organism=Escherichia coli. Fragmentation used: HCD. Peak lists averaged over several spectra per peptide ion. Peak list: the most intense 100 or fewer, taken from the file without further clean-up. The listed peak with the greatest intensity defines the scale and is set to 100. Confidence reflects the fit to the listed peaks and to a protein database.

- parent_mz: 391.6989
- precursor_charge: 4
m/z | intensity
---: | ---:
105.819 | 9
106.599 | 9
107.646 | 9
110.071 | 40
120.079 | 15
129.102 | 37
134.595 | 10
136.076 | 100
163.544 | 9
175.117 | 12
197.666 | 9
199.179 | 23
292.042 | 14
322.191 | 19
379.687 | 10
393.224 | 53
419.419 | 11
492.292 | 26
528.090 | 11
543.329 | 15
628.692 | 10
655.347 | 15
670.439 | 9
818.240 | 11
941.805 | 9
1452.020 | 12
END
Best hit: KKC(cam)PEEHYVAFR, probability 0.90
Modifications: carbamidomethylation on C3
Formula: C70H106N20O19S
Matched intensity: 52%
Organism: Escherichia coli
Peak annotations:
136.076  imm. Y
110.071  imm. H
129.102  b2²⁺
492.292  y4
322.191  y2
120.079  imm. F
655.347  y5
175.117  y1